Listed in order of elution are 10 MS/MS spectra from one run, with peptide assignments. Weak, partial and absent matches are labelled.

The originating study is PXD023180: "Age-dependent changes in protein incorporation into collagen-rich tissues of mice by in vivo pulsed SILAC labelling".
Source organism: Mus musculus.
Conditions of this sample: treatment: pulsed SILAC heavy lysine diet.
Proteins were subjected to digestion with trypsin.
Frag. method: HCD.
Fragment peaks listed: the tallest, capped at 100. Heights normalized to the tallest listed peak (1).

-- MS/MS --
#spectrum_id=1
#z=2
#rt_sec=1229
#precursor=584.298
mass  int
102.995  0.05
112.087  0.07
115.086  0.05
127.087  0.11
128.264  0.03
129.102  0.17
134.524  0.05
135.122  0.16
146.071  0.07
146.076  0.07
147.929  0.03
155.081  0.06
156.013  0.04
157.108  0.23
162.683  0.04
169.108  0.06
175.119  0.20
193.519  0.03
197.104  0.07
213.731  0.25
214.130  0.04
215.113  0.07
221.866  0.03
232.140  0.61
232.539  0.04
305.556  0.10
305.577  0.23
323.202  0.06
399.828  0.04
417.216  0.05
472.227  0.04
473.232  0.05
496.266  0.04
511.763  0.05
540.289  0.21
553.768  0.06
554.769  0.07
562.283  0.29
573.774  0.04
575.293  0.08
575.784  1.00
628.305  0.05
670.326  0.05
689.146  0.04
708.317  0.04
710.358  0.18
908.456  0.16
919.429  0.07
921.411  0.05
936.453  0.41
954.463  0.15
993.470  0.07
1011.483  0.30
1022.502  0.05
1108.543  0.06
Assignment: RGPAGTP[Oxidation]GPEGR 0.75; anything else 0.25
Assigned peaks: Imm-R-NH3 (112.087); int. GP-CO (127.087); int. GP (155.081); y1-H2O (157.108); y1 (175.119); b2-NH3 (197.104); b2 (214.130); y2-NH3 (215.113); y2 (232.140); b6 (540.289); precursor-H2O²⁺ (575.293); precursor-NH3²⁺ (575.784); y6 (628.305); b8 (710.358); a10 (908.456); b10-NH3 (919.429); b10 (936.453); y10 (954.463); b11 (993.470); y11 (1011.483)

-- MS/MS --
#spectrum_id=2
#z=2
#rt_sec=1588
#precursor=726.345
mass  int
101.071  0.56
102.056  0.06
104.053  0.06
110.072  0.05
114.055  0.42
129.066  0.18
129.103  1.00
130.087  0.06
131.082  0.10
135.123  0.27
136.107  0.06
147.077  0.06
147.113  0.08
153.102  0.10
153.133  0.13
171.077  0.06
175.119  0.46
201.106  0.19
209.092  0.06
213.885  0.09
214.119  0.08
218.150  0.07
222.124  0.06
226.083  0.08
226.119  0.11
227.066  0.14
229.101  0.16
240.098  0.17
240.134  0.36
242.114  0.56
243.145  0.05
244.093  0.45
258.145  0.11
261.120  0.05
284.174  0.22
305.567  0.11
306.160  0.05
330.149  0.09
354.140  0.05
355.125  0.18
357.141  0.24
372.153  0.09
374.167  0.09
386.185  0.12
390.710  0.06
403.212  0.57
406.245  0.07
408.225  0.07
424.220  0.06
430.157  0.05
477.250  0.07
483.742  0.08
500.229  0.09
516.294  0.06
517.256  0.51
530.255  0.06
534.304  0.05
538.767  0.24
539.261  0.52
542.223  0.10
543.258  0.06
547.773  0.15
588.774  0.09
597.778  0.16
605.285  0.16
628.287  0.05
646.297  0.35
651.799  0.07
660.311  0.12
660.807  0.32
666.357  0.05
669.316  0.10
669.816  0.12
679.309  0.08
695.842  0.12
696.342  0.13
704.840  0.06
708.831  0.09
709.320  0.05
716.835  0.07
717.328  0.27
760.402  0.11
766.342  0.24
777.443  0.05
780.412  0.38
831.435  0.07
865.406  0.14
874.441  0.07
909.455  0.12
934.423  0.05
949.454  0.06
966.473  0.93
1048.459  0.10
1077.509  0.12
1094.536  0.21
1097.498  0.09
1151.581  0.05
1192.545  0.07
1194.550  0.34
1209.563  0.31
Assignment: KEPMTVSSDQMAK 0.95
Elemental formula: C59H102N16O22S2; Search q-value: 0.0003; Protein match: Carbonic anhydrase 3 (Ca3, P16015); Residues: 212-224
Assigned peaks: Imm-Q (101.071); Imm-E (102.056); Imm-M (104.053); y1-H2O (129.103); y1-NH3 (130.087); y1 (147.113); y2 (218.150); b2-H2O (240.134); b2 (258.145); int. PMT (330.149); y4 (477.250); y11-H2O²⁺ (588.774); y11²⁺ (597.778); y6 (679.309); y7 (766.342); y8 (865.406); y10 (1097.498); y11 (1194.550)

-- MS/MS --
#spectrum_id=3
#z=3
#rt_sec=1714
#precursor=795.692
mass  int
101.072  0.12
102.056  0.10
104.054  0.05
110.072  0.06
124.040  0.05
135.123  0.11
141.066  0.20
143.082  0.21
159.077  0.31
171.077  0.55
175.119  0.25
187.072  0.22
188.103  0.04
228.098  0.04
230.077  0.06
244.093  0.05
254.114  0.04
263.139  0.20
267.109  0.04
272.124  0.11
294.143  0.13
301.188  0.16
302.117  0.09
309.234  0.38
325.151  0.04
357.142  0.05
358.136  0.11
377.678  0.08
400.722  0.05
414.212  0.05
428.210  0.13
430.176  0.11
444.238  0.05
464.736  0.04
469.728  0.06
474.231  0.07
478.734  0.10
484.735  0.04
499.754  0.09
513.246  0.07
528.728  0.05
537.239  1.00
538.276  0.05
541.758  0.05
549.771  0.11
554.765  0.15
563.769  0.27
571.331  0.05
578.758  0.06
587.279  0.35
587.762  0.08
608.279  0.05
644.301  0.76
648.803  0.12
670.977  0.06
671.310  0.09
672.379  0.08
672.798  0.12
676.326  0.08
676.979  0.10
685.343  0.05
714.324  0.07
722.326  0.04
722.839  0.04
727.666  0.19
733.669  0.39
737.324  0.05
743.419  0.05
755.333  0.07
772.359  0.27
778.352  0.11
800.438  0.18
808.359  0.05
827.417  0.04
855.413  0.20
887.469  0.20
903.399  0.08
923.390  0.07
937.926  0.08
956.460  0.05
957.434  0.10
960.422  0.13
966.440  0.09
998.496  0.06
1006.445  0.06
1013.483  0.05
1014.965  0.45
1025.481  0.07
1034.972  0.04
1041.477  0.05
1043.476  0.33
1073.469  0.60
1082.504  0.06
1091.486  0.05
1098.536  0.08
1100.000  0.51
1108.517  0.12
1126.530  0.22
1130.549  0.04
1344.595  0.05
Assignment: GEP[Oxidation]GPGGRP[Oxidation]GFP[Oxidation]GTP[Oxidation]GMQGP[Oxidation]P[Oxidation]GER 0.75; anything else 0.25
Assigned peaks: Imm-Q (101.072); Imm-E (102.056); Imm-M (104.054); int. P[Oxidation]G-CO (143.082); a2 (159.077); int. P[Oxidation]G (171.077); y1 (175.119); b2 (187.072); a3 (272.124); y5²⁺ (294.143); int. P[Oxidation]GM (302.117); int. P[Oxidation]GPG (325.151); b4 (357.142); y7-H2O²⁺ (377.678); int. P[Oxidation]GMQ (430.176); y4 (474.231); y10-NH3²⁺ (528.728); y10²⁺ (537.239); int. P[Oxidation]GPGGR (538.276); y11-H2O²⁺ (578.758); y5 (587.279); y11²⁺ (587.762); y6 (644.301); y13²⁺ (672.798); y22³⁺ (733.669); y14-H2O²⁺ (737.324); y7-NH3 (755.333); y7 (772.359); y8 (903.399); y18²⁺ (937.926); y19-H2O²⁺ (957.434); y9 (960.422); y19²⁺ (966.440); y20-NH3²⁺ (1006.445); a11 (1013.483); y20²⁺ (1014.965); y21-NH3²⁺ (1034.972); b11 (1041.477); y21²⁺ (1043.476); y10 (1073.469); y22-NH3²⁺ (1091.486); y22²⁺ (1100.000); y13 (1344.595)

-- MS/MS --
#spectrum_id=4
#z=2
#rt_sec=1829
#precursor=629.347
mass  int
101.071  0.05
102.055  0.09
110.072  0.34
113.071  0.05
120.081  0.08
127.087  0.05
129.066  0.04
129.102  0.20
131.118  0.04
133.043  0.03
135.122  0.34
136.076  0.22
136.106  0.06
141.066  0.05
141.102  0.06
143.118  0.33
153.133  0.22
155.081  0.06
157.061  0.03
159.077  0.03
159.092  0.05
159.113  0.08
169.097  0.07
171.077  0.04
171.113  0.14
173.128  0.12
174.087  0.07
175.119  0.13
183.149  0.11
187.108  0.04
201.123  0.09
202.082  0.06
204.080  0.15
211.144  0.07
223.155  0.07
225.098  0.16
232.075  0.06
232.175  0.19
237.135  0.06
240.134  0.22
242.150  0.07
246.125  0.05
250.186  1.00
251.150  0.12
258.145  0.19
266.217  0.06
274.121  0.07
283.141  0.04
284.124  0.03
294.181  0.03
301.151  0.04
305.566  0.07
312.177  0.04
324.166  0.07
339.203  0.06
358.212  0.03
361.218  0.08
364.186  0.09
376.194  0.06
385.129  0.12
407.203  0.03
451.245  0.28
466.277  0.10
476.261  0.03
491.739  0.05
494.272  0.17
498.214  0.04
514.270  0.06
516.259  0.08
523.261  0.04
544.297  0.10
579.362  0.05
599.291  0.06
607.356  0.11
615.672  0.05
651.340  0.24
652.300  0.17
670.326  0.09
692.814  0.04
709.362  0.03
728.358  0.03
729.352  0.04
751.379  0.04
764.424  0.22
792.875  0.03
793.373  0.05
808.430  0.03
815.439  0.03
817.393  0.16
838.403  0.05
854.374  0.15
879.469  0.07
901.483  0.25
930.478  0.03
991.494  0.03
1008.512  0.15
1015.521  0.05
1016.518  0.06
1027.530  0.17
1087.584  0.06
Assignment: GISVHISNAEPK[Label:13C(6)] 0.99
Elemental formula: C48[13C]6H90N16O18; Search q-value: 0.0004; Protein match: TAR DNA-binding protein 43 (Tardbp, Q921F2); Residues: 252-263
Assigned peaks: Imm-E (102.055); Imm-H (110.072); y1-H2O (135.122); y1-NH3 (136.106); a2 (143.118); y1 (153.133); int. SV-CO (159.113); int. SV-H2O (169.097); b2 (171.113); int. IS-CO (173.128); int. SN-CO (174.087); int. SV (187.108); int. IS (201.123); int. SN (202.082); int. HI-CO (223.155); y2-H2O (232.175); int. VH (237.135); b3-H2O (240.134); y2 (250.186); int. HI (251.150); b3 (258.145); int. SVH (324.166); b4-H2O (339.203); y3-H2O (361.218); y8²⁺ (451.245); a5 (466.277); b5-H2O (476.261); b5 (494.272); y10²⁺ (544.297); a6 (579.362); b6 (607.356); y6 (651.340); y7 (764.424); b8 (808.430); b9 (879.469); y8 (901.483); b10 (1008.512); y10 (1087.584)

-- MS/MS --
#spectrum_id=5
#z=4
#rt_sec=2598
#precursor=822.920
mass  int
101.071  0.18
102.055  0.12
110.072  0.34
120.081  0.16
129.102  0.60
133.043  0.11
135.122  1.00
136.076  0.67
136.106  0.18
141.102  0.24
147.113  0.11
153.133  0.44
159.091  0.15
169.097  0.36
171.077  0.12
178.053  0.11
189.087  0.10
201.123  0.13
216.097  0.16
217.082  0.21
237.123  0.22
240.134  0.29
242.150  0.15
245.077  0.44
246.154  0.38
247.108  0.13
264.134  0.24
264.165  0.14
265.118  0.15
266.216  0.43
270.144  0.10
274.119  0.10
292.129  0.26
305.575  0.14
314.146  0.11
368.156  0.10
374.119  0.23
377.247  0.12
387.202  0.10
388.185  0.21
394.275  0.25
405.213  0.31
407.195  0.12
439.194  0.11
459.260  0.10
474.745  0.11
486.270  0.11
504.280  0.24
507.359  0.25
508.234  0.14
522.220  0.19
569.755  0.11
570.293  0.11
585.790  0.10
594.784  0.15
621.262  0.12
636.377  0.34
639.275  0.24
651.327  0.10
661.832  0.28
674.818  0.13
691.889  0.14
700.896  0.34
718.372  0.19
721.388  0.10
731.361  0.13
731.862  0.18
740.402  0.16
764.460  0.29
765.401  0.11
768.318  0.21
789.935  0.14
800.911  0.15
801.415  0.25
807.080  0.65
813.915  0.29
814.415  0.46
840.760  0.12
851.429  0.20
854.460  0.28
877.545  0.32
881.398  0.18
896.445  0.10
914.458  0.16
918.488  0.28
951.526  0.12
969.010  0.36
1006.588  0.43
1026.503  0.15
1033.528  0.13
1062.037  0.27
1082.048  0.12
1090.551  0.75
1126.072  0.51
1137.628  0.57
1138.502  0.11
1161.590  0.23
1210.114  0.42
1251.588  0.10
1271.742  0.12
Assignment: QYLVTYTPAAGGETQEVTVRGDTTTTMLRK with an M+1 precursor 0.99
Elemental formula: C141H231N39O49S; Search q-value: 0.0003; Protein match: Collagen alpha-1(XII) chain (Col12a1, Q60847); Residues: 843-872
Assigned peaks: a1 (101.071); Imm-E (102.055); y1-H2O (129.102); Imm-Y (136.076); y1 (147.113); int. PAA (240.134); a2 (264.134); int. TPA (270.144); b2-H2O (274.119); b2 (292.129); b3-H2O (387.202); b3-NH3 (388.185); b3 (405.213); b4-H2O (486.270); b4 (504.280); y13²⁺ (740.402); y14²⁺ (789.935); y23³⁺ (807.080); y24³⁺ (840.760); b7-H2O (851.429); y15²⁺ (854.460); y16²⁺ (918.488); y8 (951.526); y17²⁺ (969.010); y18²⁺ (1033.528); y19²⁺ (1062.037); y20²⁺ (1090.551); y21²⁺ (1126.072); y22²⁺ (1161.590); y23²⁺ (1210.114)

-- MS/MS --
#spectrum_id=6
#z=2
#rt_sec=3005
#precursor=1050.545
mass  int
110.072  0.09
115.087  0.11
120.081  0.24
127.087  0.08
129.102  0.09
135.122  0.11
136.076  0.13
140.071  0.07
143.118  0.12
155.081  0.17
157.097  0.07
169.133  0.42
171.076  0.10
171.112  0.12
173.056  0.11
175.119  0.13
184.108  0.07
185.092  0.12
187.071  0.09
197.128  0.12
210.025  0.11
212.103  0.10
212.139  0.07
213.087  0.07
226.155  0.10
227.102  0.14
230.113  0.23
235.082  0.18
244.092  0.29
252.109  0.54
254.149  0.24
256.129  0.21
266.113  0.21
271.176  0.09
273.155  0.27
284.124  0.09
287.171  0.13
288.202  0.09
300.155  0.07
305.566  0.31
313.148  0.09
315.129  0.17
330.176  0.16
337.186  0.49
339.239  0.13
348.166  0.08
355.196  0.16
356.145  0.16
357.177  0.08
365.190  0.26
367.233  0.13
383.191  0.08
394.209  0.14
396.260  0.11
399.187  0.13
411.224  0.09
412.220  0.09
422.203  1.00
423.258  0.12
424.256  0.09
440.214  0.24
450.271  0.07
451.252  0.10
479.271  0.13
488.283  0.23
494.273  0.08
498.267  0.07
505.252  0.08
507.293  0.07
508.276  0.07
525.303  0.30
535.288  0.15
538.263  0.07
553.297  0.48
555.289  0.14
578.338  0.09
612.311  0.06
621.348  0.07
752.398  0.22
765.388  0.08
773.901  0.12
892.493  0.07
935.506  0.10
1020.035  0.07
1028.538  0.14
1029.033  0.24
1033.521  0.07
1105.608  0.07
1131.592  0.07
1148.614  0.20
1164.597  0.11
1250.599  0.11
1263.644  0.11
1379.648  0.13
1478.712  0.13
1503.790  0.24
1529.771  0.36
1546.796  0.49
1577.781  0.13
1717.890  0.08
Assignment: NHIRVVESMQSTLDAEIR with an M+2 precursor 0.50; NHLRVVESMQSTLDAEIR with an M+2 precursor 0.50
The I/L forms fit the peaks equally well.
Assigned peaks (best match): Imm-H (110.072); y1 (175.119); b2-NH3 (235.082); b2 (252.109); y2-NH3 (271.176); y2 (288.202); b3-NH3 (348.166); b3 (365.190); y4 (488.283); b8 (935.506); y11 (1250.599); y12 (1379.648); y13 (1478.712); y14 (1577.781)

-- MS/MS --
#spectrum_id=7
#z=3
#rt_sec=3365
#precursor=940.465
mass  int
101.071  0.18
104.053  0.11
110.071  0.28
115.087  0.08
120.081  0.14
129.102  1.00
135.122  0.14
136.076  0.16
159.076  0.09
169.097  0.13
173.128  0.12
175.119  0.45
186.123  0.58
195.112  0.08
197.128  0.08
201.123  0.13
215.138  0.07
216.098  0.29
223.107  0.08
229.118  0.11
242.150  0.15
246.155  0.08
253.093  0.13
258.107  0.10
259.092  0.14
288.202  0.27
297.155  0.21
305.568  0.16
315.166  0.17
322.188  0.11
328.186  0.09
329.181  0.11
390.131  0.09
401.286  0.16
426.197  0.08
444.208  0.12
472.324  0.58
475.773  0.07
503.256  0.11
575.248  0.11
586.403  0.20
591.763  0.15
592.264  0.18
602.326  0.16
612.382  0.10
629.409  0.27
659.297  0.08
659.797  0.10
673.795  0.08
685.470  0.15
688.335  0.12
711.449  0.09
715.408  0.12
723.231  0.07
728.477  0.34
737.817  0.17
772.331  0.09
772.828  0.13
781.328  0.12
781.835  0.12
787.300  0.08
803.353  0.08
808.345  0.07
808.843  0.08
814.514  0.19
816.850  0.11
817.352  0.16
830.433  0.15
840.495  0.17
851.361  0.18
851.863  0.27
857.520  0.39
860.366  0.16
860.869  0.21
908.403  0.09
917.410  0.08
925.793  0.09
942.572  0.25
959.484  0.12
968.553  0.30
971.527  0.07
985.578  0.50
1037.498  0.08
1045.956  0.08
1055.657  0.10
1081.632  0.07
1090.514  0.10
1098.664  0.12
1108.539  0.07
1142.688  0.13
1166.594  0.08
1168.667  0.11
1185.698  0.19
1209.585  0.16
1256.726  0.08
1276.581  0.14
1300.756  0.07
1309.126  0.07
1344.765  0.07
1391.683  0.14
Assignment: GKEEMLNQHDYESASLQ[Deamidated]EVRALLR with an M+2 precursor 0.90
Elemental formula: C119H193N35O42S; Protein match: Alpha-actinin-3 (Actn3, O88990); Residues: 425-448
Assigned peaks: Imm-Q (101.071); Imm-M (104.053); Imm-H (110.071); Imm-Y (136.076); int. SA (159.076); b2-NH3 (169.097); int. SL-CO (173.128); y1 (175.119); b2 (186.123); int. SL (201.123); int. EV (229.118); int. HD (253.093); int. EE (259.092); y2 (288.202); b3-H2O (297.155); b3 (315.166); int. EEM (390.131); y3 (401.286); b4-H2O (426.197); b4 (444.208); y4 (472.324); b5 (575.248); b10²⁺ (591.763); b10²⁺ M+1 (592.264); b6 (688.335); b12²⁺ (737.817); b13-H2O²⁺ (772.331); b13-H2O²⁺ M+1 (772.828); b13²⁺ (781.328); b13²⁺ M+1 (781.835); b14-NH3²⁺ (808.345); b14-NH3²⁺ M+1 (808.843); b14²⁺ (816.850); b14²⁺ M+1 (817.352); b15-H2O²⁺ (851.361); b15-H2O²⁺ M+1 (851.863); b15²⁺ (860.366); b15²⁺ M+1 (860.869); b16-NH3²⁺ (908.403); y8-NH3 (968.553); y8 (985.578); b18²⁺ (1045.956); y9-NH3 (1081.632); y9 (1098.664); y10-NH3 (1168.667); y10 (1185.698); y11 (1256.726)

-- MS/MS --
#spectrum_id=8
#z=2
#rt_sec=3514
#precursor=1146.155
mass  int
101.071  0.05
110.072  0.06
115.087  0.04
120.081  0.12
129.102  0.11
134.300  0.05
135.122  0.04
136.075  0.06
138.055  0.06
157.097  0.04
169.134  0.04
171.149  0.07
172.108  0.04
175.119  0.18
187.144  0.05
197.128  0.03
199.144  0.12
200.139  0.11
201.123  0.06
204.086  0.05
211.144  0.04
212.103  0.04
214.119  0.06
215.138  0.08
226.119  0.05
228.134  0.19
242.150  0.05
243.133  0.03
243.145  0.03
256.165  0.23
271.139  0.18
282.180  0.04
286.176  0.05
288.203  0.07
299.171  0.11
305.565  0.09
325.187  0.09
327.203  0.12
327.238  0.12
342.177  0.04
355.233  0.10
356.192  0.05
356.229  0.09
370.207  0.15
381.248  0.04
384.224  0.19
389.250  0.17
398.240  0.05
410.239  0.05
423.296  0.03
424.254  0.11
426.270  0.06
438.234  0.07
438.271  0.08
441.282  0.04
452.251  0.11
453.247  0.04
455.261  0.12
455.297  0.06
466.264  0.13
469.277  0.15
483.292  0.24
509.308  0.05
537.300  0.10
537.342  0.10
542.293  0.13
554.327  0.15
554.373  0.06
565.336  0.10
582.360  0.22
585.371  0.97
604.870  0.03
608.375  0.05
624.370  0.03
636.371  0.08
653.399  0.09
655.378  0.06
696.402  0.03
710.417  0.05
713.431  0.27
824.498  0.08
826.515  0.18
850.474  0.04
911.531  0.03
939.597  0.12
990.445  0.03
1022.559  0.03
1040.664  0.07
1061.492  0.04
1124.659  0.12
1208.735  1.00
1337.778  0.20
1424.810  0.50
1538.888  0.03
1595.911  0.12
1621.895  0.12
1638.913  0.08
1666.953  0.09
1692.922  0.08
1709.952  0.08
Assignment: VVGVNIAGRSEPATLLQPVTIR with an M+1 precursor 0.90
Elemental formula: C101H176N30O30; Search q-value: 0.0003; Protein match: Myosin-binding protein C, fast-type (Mybpc2, Q5XKE0); Residues: 806-827
Assigned peaks: Imm-Q (101.071); int. VG-CO (129.102); int. VG (157.097); int. PV-CO (169.134); a2 (171.149); y1 (175.119); int. TL-CO (187.144); int. PV (197.128); b2 (199.144); int. NI-CO (200.139); int. VT (201.123); int. VN (214.119); int. TL (215.138); int. QP (226.119); int. NI (228.134); int. LQ (242.150); b3 (256.165); int. GVN (271.139); int. ATL (286.176); y2 (288.203); int. NIA (299.171); int. QPV (325.187); int. VNI (327.203); a4 (327.238); b4 (355.233); int. NIAG (356.192); int. VGVN (370.207); int. GVNI (384.224); y3 (389.250); int. VNIA (398.240); int. LQPV (438.271); a5 (441.282); b5-NH3 (452.251); b5 (469.277); b6-NH3 (565.336); b6 (582.360); y5 (585.371); y11²⁺ (604.870); int. PATLLQ (624.370); b7-NH3 (636.371); b7 (653.399); y6-NH3 (696.402); b8 (710.417); y6 (713.431); y7 (826.515); y17²⁺ (911.531); y8 (939.597); y11 (1208.735); y12 (1337.778); y13 (1424.810)

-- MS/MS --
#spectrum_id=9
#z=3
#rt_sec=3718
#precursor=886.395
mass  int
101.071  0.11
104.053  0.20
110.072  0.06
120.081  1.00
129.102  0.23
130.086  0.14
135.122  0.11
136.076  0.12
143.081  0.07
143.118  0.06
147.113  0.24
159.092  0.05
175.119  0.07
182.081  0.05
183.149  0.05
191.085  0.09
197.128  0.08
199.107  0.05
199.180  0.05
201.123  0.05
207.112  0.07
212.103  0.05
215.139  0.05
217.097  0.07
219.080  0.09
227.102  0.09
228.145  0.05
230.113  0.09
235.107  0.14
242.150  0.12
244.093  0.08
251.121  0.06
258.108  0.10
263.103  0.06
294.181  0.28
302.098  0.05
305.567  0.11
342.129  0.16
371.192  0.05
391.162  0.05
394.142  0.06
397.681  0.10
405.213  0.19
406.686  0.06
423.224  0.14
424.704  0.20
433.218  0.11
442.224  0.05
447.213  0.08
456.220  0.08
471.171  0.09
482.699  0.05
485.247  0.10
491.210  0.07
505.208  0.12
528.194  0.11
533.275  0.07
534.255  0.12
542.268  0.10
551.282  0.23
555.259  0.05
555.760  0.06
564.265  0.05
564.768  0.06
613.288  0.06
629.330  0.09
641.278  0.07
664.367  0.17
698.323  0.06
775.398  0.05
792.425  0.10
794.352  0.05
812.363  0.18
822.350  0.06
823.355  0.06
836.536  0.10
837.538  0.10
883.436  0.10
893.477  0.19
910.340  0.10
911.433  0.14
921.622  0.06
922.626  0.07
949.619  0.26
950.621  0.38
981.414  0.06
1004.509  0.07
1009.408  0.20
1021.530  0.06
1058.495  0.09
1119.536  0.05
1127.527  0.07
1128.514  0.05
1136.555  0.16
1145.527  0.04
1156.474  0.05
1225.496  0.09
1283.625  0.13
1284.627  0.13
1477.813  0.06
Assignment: RAGAEGS[Phospho]SNVFSMFDQTQIQEFK 0.60; RAGAEGSS[Phospho]NVFSMFDQTQIQEFK 0.40
Too few site-determining ions to place the modification firmly.
Protein match: Myosin regulatory light chain 11 (Myl11, P97457); Residues: 9-31
Assigned peaks (best match): Imm-Q (101.071); Imm-M (104.053); Imm-F (120.081); y1-H2O (129.102); y1-NH3 (130.086); y1 (147.113); int. SM-CO (191.085); int. FS-CO (207.112); int. QT-H2O (212.103); int. FS-H2O (217.097); int. SM (219.080); b2 (228.145); int. QT (230.113); int. FS (235.107); int. QI (242.150); int. DQ (244.093); int. QE (258.108); int. FD (263.103); y2 (294.181); int. IQE (371.192); int. FDQ (391.162); int. MFD (394.142); y3-H2O (405.213); b9-H3PO4²⁺ (406.686); y3 (423.224); b10-H3PO4²⁺ (456.220); b5 (485.247); b10²⁺ (505.208); y4-H2O (533.275); y4-NH3 (534.255); b6 (542.268); y4 (551.282); y5 (664.367); b8-H3PO4 (698.323); y6-NH3 (775.398); y6 (792.425); b9-H3PO4 (812.363); y7 (893.477); b9 (910.340); b10-H3PO4 (911.433); a10 (981.414); y8-NH3 (1004.509); b10 (1009.408); y8 (1021.530); b11-H3PO4 (1058.495); y9-NH3 (1119.536); y9 (1136.555); b12-H3PO4 (1145.527); b11 (1156.474); b12-H2O (1225.496); y10 (1283.625); y10 M+1 (1284.627)

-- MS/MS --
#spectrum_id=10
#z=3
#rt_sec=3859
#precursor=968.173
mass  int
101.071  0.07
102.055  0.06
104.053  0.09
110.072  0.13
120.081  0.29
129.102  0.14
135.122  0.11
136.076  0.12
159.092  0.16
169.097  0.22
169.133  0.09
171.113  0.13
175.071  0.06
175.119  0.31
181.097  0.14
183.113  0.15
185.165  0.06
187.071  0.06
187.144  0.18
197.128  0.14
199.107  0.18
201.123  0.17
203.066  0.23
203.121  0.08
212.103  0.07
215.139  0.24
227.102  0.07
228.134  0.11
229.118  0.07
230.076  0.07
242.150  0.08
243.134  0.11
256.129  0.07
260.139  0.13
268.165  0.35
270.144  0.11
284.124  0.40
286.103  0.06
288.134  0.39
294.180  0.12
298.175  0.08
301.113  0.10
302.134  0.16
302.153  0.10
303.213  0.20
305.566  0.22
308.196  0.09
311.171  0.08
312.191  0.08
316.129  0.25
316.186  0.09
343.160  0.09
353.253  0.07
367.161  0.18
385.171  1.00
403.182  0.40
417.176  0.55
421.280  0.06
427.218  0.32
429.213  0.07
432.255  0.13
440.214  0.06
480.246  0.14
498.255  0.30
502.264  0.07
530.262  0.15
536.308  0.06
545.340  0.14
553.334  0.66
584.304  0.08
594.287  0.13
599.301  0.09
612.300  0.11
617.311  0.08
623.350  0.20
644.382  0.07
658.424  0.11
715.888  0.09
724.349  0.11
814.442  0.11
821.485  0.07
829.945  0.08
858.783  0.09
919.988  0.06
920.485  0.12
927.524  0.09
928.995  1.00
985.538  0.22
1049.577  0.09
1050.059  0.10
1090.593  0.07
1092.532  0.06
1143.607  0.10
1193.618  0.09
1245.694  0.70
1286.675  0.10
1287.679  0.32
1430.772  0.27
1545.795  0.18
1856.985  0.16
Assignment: DSVTITWEIPTIDGGAPVNNYIIEKR with an M+1 precursor 0.99
Elemental formula: C130H205N33O42; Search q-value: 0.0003; Protein match: Titin (Ttn, A2ASS6); Residues: 31341-31366
Assigned peaks: Imm-E (102.055); Imm-Y (136.076); Imm-W (159.092); int. AP (169.097); int. PV-CO (169.133); int. PT-CO (171.113); a2 (175.071); y1 (175.119); int. PT-H2O (181.097); int. VT-H2O (183.113); int. TI-CO (187.144); int. PV (197.128); int. PT (199.107); int. VT (201.123); b2 (203.066); int. TI (215.139); int. ID (229.118); int. DGG (230.076); int. EI (243.134); int. TW-CO (260.139); int. APV (268.165); b3-H2O (284.124); int. TW (288.134); int. IPT-H2O (294.180); int. TIT-H2O (298.175); int. DGGA (301.113); b3 (302.134); y2 (303.213); int. PVN (311.171); int. IPT (312.191); int. WE (316.129); int. TIT (316.186); int. IDGG (343.160); b4-H2O (385.171); b4 (403.182); int. TWE (417.176); int. PTID (427.218); int. WEI (429.213); y3 (432.255); b5-H2O (498.255); int. TITW (502.264); int. ITWE (530.262); y4 (545.340); b6-H2O (599.301); b6 (617.311); y10²⁺ (623.350); y5 (658.424); y13²⁺ (715.888); y6 (821.485); y15²⁺ (829.945); y17-H2O²⁺ (919.988); y17-NH3²⁺ (920.485); y17²⁺ (928.995); y18²⁺ (985.538); y8 (1049.577); y19²⁺ (1050.059); y21²⁺ (1193.618); y10 (1245.694); y13 (1430.772); y14 (1545.795); y17 (1856.985)